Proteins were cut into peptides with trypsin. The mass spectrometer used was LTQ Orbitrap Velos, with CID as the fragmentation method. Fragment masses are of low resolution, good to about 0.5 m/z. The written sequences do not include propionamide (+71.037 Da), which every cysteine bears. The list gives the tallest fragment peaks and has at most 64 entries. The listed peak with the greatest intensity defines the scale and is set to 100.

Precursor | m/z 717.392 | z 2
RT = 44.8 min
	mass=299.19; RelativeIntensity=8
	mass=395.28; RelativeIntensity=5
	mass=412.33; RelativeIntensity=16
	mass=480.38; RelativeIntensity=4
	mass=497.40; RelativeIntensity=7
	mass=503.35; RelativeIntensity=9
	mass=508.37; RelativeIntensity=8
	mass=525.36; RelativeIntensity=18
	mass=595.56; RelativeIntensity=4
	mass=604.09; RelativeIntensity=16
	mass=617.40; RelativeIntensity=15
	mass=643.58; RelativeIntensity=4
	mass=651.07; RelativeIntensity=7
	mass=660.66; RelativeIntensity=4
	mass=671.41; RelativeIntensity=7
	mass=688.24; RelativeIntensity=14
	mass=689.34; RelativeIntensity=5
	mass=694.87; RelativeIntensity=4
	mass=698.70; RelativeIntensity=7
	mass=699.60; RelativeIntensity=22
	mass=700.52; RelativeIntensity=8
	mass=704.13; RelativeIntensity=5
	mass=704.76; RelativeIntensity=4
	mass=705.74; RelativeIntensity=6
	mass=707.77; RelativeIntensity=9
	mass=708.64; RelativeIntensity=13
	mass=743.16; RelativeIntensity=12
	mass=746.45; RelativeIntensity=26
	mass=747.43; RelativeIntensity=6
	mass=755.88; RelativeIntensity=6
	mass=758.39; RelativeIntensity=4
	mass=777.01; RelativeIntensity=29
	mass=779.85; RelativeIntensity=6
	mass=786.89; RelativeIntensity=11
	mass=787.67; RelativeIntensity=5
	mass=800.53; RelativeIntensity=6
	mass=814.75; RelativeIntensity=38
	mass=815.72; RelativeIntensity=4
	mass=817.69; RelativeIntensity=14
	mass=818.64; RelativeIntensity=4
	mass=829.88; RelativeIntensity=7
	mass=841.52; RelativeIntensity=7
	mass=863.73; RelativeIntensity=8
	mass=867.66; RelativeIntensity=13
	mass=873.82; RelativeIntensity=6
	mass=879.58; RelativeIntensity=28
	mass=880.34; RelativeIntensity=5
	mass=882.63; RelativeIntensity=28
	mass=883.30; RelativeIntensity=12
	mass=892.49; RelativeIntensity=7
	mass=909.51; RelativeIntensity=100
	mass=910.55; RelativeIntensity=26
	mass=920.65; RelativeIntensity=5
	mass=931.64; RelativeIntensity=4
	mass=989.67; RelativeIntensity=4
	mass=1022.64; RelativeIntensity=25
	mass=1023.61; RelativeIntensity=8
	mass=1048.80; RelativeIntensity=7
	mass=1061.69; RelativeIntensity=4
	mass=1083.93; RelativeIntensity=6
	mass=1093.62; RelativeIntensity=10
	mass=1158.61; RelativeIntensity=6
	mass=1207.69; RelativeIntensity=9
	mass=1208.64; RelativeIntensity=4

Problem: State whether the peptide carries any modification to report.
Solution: Nope.

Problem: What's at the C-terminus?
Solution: That is arginine (R).

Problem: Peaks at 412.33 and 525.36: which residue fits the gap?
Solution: The spacing of 113.03 matches leucine or isoleucine (L/I), whose residue mass is 113.08.

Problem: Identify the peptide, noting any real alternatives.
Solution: LLNAIYENGGITR
Reliability: 99%

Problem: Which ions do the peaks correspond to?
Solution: 909.51 y8+ | 746.45 y7+ | 910.55 y8+ iso1 | 1022.64 y9+ | 525.36 b5+ | 412.33 b4+ | 617.40 y6+ | 708.64 precursor-H2O++ | 1093.62 y10+ | 503.35 y5+ | 1207.69 y11+ | 508.37 b5-NH3+ | 1023.61 y9+ iso1 | 497.40 a5+ | 671.41 b6-NH3+ | 892.49 y8-NH3+ | 1158.61 b11+ | 800.53 b7-NH3+ | 747.43 y7+ iso1 | 395.28 b4-NH3+ | 931.64 b8+ | 1208.64 y11+ iso1

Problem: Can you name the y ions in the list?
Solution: y5, y6, y7, y8, y9, y10 and y11.

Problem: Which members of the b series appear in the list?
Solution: b4, b5, b8 and b11.

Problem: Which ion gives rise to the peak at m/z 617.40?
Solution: The ion observed at m/z 617.40 is y6+. It represents the last 6 residues (NGGITR), charge 1+.

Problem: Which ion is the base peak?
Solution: The peak at m/z 909.51 belongs to y8+, i.e. the last 8 residues (YENGGITR), charge 1+.